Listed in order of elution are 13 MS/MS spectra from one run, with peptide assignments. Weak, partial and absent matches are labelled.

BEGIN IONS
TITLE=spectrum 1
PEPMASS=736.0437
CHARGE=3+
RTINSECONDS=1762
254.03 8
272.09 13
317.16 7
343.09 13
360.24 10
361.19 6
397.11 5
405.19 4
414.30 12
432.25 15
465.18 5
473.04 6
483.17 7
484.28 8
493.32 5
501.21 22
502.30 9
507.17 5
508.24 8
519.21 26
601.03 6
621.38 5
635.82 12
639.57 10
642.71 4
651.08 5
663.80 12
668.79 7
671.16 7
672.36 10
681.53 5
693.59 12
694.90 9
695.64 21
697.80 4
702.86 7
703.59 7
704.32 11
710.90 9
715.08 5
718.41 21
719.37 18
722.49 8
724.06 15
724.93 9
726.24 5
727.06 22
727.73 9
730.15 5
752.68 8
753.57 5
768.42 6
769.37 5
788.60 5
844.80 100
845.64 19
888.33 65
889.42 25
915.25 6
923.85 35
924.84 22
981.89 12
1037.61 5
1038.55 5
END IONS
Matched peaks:
- b3-H2O, 272.09
- y3 or b4-H2O, 343.09
- b5-H2O, 414.30
- b5, 432.25
- b6-H2O, 501.21
- b6-H2O M+1, 502.30
- b6, 519.21
- y7, 681.53
- y13++, 694.90
- y14++, 752.68
- y16++, 844.80
- y17++, 888.33
- y18++, 923.85
- b20++, 981.89
Suggested sequence: DSSAASPSN[Deamidated]THVTLRPSPGVPK
Confidence: 0.80
Other candidates: anything else (0.20)
Precursor neutral mass: 2205.109 Da

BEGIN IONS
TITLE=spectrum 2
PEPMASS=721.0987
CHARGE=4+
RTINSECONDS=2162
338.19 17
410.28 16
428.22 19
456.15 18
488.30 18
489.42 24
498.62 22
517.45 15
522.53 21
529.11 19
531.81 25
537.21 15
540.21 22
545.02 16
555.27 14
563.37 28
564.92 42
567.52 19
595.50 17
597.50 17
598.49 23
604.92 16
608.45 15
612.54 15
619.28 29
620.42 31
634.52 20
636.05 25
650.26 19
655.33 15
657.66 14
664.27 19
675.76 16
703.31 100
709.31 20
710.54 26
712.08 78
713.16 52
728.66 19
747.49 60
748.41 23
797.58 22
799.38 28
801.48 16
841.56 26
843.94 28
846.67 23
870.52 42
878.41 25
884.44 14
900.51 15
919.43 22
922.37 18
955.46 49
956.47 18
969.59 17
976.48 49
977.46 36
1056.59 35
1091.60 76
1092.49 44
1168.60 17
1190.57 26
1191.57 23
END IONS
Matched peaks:
- b4, 456.15
- y4, 488.30
- b10++, 563.37
- b16+++, 564.92
- y5, 619.28
- b12++, 634.52
- b14++, 728.66
- y7, 747.49
- y7 M+1, 748.41
- b8, 841.56
- b16++, 846.67
- y9, 919.43
- y10, 976.48
- y10 M+1, 977.46
- y21++, 1056.59
- y11, 1091.60
- y11 M+1, 1092.49
- y12, 1190.57
- y12 M+1, 1191.57
Suggested sequence: RVAEQEGAHFAASTHVVDGGN[Deamidated]GAMELAR
Confidence: 0.90
Other candidates: none in contention
Monoisotopic mass: 2880.3573 Da; Intensity explained: 36%; Bond coverage: 13 of 27; Protein's organism: Cutibacterium granulosum; Precursor neutral mass: 2880.366 Da

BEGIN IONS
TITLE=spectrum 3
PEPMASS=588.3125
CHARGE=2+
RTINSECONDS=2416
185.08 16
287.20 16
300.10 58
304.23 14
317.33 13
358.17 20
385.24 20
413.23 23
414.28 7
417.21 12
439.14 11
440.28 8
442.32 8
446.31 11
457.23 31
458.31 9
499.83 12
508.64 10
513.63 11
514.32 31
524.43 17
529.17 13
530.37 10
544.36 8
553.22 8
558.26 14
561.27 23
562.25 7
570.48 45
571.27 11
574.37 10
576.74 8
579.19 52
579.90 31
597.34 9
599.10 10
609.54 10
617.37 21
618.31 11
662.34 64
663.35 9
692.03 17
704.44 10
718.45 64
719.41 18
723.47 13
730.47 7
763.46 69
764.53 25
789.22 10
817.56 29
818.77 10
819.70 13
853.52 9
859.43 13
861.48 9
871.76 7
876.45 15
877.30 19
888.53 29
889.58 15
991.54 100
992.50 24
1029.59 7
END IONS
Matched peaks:
- b2, 185.08
- b3, 300.10
- y3, 317.33
- a4, 385.24
- b4, 413.23
- b4 M+1, 414.28
- y4, 446.31
- b5, 514.32
- y5, 561.27
- y5 M+1, 562.25
- precursor-H2O++, 579.19
- b6-H2O, 597.34
- y6, 662.34
- y6 M+1, 663.35
- b7, 730.47
- y7, 763.46
- y7 M+1, 764.53
- b8, 859.43
- y8, 876.45
- y9, 991.54
- y9 M+1, 992.50
- b10, 1029.59
Suggested sequence: AIDLTTN[Deamidated]EGLK
Confidence: 0.99
Other candidates: none in contention
Monoisotopic mass: 1174.6081 Da; Intensity explained: 48%; Bond coverage: 8 of 10; Precursor neutral mass: 1174.610 Da

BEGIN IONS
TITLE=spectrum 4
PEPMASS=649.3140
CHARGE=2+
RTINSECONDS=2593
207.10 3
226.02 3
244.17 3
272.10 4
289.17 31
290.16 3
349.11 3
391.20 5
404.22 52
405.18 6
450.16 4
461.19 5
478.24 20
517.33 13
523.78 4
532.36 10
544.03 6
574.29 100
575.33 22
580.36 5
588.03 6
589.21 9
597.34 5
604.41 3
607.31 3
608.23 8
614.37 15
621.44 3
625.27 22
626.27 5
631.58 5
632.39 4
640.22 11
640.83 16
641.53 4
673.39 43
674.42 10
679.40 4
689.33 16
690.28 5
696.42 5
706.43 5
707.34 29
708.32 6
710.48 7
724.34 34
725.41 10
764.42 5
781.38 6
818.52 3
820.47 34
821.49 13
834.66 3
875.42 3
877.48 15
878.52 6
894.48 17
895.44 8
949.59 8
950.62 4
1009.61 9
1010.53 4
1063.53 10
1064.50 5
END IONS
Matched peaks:
- a2, 207.10
- y2-NH3, 272.10
- y2, 289.17
- b3, 349.11
- y3, 404.22
- y3 M+1, 405.18
- a4, 450.16
- b4-NH3, 461.19
- b4, 478.24
- y4, 517.33
- y9++, 532.36
- y5, 574.29
- y5 M+1, 575.33
- a5, 597.34
- b5-H2O, 607.31
- b5-NH3, 608.23
- b5, 625.27
- b5 M+1, 626.27
- precursor-H2O++, 640.22
- y6, 673.39
- y6 M+1, 674.42
- b6-H2O, 706.43
- b6-NH3, 707.34
- b6-NH3 M+1, 708.32
- b6, 724.34
- b6 M+1, 725.41
- b7-NH3, 764.42
- b7, 781.38
- y7, 820.47
- y7 M+1, 821.49
- b8-NH3, 877.48
- b8-NH3 M+1, 878.52
- b8, 894.48
- b8 M+1, 895.44
- y8, 949.59
- y8 M+1, 950.62
- b9, 1009.61
- b9 M+1, 1010.53
- y9, 1063.53
- y9 M+1, 1064.50
Suggested sequence: YANEFVGLN[Deamidated]NR
Confidence: 0.90
Other candidates: YANEFVGLNN[Deamidated]R (0.05)
The site of the modification is ambiguous.
Monoisotopic mass: 1296.6099 Da; Intensity explained: 81%; Bond coverage: 8 of 10; Precursor neutral mass: 1296.613 Da

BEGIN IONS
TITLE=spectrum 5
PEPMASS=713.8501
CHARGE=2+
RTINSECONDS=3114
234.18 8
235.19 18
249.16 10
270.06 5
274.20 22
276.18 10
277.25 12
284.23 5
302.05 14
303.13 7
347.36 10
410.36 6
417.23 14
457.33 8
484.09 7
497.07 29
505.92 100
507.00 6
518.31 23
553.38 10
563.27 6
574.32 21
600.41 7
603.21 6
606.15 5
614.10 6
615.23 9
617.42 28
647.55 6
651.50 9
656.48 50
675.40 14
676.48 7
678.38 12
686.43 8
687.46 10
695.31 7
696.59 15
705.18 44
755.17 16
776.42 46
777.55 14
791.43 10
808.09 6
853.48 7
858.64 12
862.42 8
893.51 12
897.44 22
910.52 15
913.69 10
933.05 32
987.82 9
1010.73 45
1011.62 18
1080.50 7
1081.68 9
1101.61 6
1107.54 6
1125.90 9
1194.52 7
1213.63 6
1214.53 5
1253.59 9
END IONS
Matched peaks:
- y2, 234.18
- a2, 274.20
- b2-H2O, 284.23
- b2, 302.05
- y3, 347.36
- b3, 417.23
- y9++, 457.33
- y10++, 505.92
- y11++, 563.27
- y6, 574.32
- y12++, 656.48
- y7, 675.40
- y7 M+1, 676.48
- precursor-H2O++, 705.18
- y8, 776.42
- y8 M+1, 777.55
- b7, 853.48
- b8, 910.52
- y9, 913.69
- y10, 1010.73
- y10 M+1, 1011.62
- b10, 1080.50
- y11-H2O, 1107.54
Suggested sequence: DWDPHTTGGIISK
Confidence: 0.99
Other candidates: none in contention
Monoisotopic mass: 1425.6888 Da; Intensity explained: 52%; Bond coverage: 10 of 12; Precursor neutral mass: 1425.686 Da; Termini: one end was not made by the enzyme

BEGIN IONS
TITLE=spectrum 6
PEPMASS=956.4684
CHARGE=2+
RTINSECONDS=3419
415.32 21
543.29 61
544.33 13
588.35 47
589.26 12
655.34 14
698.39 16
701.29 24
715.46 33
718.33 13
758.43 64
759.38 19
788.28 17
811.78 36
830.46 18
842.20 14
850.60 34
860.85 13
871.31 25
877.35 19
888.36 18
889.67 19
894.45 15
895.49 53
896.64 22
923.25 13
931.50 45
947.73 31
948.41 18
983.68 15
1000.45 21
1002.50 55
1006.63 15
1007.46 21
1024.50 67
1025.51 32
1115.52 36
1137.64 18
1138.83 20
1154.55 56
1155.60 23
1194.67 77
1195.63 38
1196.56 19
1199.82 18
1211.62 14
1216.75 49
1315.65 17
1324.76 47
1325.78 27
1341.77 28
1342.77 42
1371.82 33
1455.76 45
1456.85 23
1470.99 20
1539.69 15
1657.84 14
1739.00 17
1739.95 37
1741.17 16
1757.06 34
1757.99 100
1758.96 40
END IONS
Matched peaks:
- a5, 543.29
- y5, 588.35
- y5 M+1, 589.26
- b6-NH3 or y6, 701.29
- b6, 718.33
- y7, 758.43
- y7 M+1, 759.38
- y15++, 850.60
- b8, 888.36
- y8, 895.49
- y8 M+1, 896.64
- precursor-H2O++, 947.73
- b9-NH3, 1000.45
- y9-H2O, 1006.63
- y9, 1024.50
- y9 M+1, 1025.51
- y10, 1137.64
- b10, 1154.55
- b10 M+1, 1155.60
- y11, 1194.67
- y11 M+1, 1195.63
- b11, 1211.62
- b12, 1324.76
- b12 M+1, 1325.78
- y12, 1341.77
- b13, 1455.76
- b13 M+1, 1456.85
- b14-NH3, 1539.69
- b15, 1657.84
- b16-H2O, 1739.00
- b16, 1757.06
Suggested sequence: VLNDEFGIEHGIMTTVH
Confidence: 0.99
Other candidates: none in contention
Monoisotopic mass: 1910.9196 Da; Intensity explained: 53%; Bond coverage: 12 of 16; Protein's organism: Cutibacterium granulosum; Precursor neutral mass: 1910.922 Da; Termini: one end was not made by the enzyme

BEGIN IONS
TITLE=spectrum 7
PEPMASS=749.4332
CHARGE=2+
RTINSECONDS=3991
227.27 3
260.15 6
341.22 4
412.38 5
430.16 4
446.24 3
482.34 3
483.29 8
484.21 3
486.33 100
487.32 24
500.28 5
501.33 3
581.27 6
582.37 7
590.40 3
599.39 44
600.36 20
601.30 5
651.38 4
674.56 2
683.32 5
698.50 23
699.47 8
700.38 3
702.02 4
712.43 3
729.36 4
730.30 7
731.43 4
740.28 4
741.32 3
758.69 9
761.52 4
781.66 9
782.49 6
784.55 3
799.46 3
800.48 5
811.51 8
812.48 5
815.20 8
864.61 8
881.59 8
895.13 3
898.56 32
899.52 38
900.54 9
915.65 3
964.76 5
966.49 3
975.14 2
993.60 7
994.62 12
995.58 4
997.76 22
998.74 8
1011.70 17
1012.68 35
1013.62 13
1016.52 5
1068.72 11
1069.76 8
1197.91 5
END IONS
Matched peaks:
- y2, 260.15
- b5, 430.16
- b6-H2O, 483.29
- y4, 486.33
- y4 M+1, 487.32
- y5, 599.39
- b7, 600.36
- b7 M+1, 601.30
- y6, 698.50
- y6 M+1, 699.47
- b9, 800.48
- y7, 811.51
- y7 M+1, 812.48
- y8-NH3 or b10-H2O, 881.59
- y8, 898.56
- b10, 899.52
- b10 M+1, 900.54
- b11-H2O, 994.62
- y9, 997.76
- y9 M+1, 998.74
- b11, 1012.68
- b11 M+1, 1013.62
- y10, 1068.72
- y10 M+1, 1069.76
Suggested sequence: TGAAQ[Deamidated]AVSLVLPELK
Confidence: 0.98
Other candidates: none in contention
Monoisotopic mass: 1496.8450 Da; Intensity explained: 70%; Bond coverage: 8 of 14; Protein's organism: Cutibacterium granulosum; Precursor neutral mass: 1496.852 Da

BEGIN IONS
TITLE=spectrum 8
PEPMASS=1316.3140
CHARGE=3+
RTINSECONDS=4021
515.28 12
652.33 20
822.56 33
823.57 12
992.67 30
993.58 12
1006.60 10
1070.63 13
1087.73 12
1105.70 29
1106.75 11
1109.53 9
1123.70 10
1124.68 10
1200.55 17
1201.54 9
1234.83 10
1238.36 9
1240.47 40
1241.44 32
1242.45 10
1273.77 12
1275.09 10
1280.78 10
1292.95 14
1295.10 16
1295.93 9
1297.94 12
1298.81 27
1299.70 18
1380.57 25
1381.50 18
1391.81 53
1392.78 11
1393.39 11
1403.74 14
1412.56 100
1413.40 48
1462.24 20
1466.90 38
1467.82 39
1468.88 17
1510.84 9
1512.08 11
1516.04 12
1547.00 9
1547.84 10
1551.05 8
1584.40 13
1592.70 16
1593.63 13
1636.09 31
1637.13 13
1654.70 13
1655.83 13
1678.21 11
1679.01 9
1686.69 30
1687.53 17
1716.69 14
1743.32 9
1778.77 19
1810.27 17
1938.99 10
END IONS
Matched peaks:
- y5, 515.28
- y6, 652.33
- y8, 822.56
- y8 M+1, 823.57
- y10, 992.67
- y10 M+1, 993.58
- b10-H2O, 1006.60
- b22-H2O++ or y11-H2O, 1087.73
- y11, 1105.70
- y11 M+1, 1106.75
- b11, 1123.70
- y32+++, 1124.68
- y22++, 1200.55
- y12, 1234.83
- y36+++, 1238.36
- b13-H2O, 1273.77
- y24++, 1292.95
- a15, 1391.81
- y27++, 1412.56
- y14, 1510.84
- b16, 1547.84
- y30++, 1592.70
- y31++, 1636.09
- y32++, 1686.69
- b33++, 1716.69
- y33++, 1743.32
- y34++, 1778.77
- y18, 1938.99
Suggested sequence: SFGVALTSC[Carbamidomethyl]TVPAAGKPTFDLAEDEM[Oxidation]ELGIGIHGEPGR via the M+1 peak
Confidence: 0.90
Other candidates: none in contention
Monoisotopic mass: 3944.8925 Da; Intensity explained: 48%; Bond coverage: 17 of 37; Precursor neutral mass: 3945.920 Da (M+1 peak)

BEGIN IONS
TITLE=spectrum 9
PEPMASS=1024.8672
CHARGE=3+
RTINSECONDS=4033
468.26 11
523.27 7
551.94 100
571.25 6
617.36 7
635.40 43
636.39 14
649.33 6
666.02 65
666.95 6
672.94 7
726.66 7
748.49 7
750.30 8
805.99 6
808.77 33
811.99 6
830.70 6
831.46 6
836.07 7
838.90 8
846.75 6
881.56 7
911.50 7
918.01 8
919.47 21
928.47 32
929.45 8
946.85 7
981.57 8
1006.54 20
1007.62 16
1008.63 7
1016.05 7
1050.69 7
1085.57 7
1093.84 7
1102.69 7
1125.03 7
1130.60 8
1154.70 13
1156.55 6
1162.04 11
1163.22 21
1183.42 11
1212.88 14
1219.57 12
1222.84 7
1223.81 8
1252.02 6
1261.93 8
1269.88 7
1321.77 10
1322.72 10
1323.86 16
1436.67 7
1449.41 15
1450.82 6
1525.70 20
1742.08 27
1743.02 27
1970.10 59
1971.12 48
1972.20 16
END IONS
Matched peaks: nothing assigned
Suggested sequence: no confident match
Precursor neutral mass: 3071.580 Da

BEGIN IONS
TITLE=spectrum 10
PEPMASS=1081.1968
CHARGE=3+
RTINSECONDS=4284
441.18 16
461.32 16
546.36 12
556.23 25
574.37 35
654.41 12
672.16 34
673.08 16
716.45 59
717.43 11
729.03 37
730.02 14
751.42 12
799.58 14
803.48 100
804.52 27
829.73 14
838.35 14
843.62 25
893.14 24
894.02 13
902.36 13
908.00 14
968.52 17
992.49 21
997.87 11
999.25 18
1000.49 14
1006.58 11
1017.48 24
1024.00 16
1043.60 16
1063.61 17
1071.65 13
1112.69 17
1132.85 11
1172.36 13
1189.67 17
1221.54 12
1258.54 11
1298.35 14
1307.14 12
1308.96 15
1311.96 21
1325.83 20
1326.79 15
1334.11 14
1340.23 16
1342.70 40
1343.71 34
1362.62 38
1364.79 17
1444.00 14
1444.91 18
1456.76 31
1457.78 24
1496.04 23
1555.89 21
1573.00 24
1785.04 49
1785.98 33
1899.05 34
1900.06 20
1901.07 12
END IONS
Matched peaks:
- b4, 461.32
- b5, 574.37
- y12++, 672.16
- y6, 716.45
- y6 M+1, 717.43
- y13++, 729.03
- b7, 799.58
- y7, 803.48
- y7 M+1, 804.52
- b15++, 843.62
- b16++, 893.14
- y18++, 992.49
- y9, 1017.48
- b20++, 1112.69
- y22++, 1221.54
- b24++, 1311.96
- y24++, 1334.11
- y12, 1342.70
- y12 M+1, 1343.71
- y13, 1456.76
- y13 M+1, 1457.78
- b16, 1785.04
- b16 M+1, 1785.98
- b17, 1899.05
- b17 M+1, 1900.06
Suggested sequence: LLSFLPQNNTEDAQ[Deamidated]IVNPNNDVSPDESLR via the M+1 peak
Confidence: 0.60
Other candidates: LLSFLPQ[Deamidated]NNTEDAQIVNPNNDVSPDESLR via the M+1 peak (0.25)
Protein's organism: Cutibacterium granulosum; Precursor neutral mass: 3240.569 Da (M+1 peak)

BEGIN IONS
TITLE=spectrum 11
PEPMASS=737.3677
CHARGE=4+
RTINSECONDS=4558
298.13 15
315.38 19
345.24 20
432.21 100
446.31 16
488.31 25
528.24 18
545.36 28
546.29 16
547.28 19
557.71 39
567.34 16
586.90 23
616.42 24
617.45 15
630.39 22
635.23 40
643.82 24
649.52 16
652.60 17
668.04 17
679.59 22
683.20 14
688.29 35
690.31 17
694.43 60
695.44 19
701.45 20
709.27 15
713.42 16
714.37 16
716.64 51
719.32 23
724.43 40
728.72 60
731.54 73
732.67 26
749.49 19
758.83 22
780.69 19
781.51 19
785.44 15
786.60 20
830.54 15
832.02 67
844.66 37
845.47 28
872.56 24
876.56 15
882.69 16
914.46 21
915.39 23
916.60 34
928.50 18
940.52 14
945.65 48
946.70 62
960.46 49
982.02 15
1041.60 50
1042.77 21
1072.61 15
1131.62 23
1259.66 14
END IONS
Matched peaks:
- b2-NH3, 298.13
- b2, 315.38
- y4, 488.31
- b9++, 557.71
- y5, 635.23
- y11++, 688.29
- y12++, 716.64
- y13++, 781.51
- b6, 785.44
- b14++, 786.60
- y7-NH3, 830.54
- y14++, 832.02
- b7, 914.46
- y17++, 960.46
- b17++, 982.02
- b18-H2O++, 1041.60
- y9, 1131.62
Suggested sequence: WKPMIEEISGLTEGQ[Deamidated]DFHLVFSPER
Confidence: 0.90
Other candidates: none in contention
Monoisotopic mass: 2945.4269 Da; Intensity explained: 30%; Bond coverage: 13 of 24; Protein's organism: Cutibacterium granulosum; Precursor neutral mass: 2945.442 Da

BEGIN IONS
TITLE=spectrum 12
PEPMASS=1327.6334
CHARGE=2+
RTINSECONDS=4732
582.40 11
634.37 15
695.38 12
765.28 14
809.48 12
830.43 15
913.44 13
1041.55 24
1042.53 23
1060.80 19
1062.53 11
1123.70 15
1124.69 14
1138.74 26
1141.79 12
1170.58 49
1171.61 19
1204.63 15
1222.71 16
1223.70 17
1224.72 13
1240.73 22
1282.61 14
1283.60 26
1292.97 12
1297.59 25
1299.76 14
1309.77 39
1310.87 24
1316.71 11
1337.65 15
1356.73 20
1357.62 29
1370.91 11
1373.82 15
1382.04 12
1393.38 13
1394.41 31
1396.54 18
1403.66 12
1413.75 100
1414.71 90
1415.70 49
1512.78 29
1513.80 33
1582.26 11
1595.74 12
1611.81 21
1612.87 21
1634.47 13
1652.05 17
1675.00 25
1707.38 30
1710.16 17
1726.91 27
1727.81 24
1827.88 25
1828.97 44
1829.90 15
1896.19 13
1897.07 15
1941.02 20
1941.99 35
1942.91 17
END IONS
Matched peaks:
- b7-H2O, 582.40
- b8-H2O, 695.38
- y6, 765.28
- b9-NH3, 809.48
- y8, 1041.55
- b12-H2O, 1123.70
- b12, 1141.79
- y9, 1170.58
- y9 M+1, 1171.61
- b13-H2O, 1222.71
- b13-NH3, 1223.70
- b13-NH3 M+1, 1224.72
- b13, 1240.73
- y23++, 1283.60
- y10, 1356.73
- y11-NH3, 1396.54
- y11, 1413.75
- y11 M+1, 1414.71
- y12, 1512.78
- y12 M+1, 1513.80
- y13, 1611.81
- y14, 1726.91
- y14 M+1, 1727.81
- y15, 1827.88
- y16, 1941.02
Suggested sequence: SAGNAQALLTDVVGWEEFC[Carbamidomethyl]EVMAR via the M+1 peak
Confidence: 0.99
Other candidates: none in contention
Monoisotopic mass: 2652.2312 Da; Intensity explained: 47%; Bond coverage: 11 of 23; Protein's organism: Cutibacterium granulosum; Precursor neutral mass: 2653.252 Da (M+1 peak)

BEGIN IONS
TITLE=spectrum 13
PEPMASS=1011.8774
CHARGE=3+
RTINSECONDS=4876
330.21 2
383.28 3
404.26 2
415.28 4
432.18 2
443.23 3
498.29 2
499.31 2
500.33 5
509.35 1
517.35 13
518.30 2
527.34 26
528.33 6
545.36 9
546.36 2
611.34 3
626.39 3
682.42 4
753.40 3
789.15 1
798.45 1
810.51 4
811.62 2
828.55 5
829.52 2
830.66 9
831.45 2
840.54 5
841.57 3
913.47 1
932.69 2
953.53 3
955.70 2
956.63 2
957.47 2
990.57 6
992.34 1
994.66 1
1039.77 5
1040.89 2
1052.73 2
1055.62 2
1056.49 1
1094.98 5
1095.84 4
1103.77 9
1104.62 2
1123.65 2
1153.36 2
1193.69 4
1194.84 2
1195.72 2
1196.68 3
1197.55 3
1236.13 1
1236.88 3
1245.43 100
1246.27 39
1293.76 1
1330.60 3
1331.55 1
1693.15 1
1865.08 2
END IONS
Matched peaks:
- y3, 383.28
- b5, 432.18
- y4, 498.29
- a6, 517.35
- b6-H2O, 527.34
- b6-H2O M+1, 528.33
- b6, 545.36
- b6 M+1, 546.36
- y5, 611.34
- y6, 682.42
- y7, 753.40
- b9-H2O, 810.51
- b9-H2O M+1, 811.62
- b9, 828.55
- b9 M+1, 829.52
- y25+++, 830.66
- y8, 840.54
- y8 M+1, 841.57
- y9, 953.53
- b10, 956.63
- b10 M+1, 957.47
- y21++, 1039.77
- y10, 1052.73
- b11, 1055.62
- b11 M+1, 1056.49
- y22++, 1103.77
- y11, 1123.65
- y23++, 1153.36
- y24++, 1196.68
- y25++, 1245.43
- y13, 1293.76
Suggested sequence: GLGFGIPSVQVDGN[Deamidated]DVLAVAAVLSAALDHAR
Confidence: 0.85
Other candidates: anything else (0.15)
Monoisotopic mass: 3032.5931 Da; Intensity explained: 67%; Bond coverage: 17 of 30; Precursor neutral mass: 3032.610 Da

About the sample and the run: The sample material stems from Cutibacterium granulosum DSM 20700. Cleaved with trypsin. The spectra come from Orbitrap Fusion Lumos, and fragmentation was by CID. Fragment masses are of low resolution, good to about 0.5 m/z.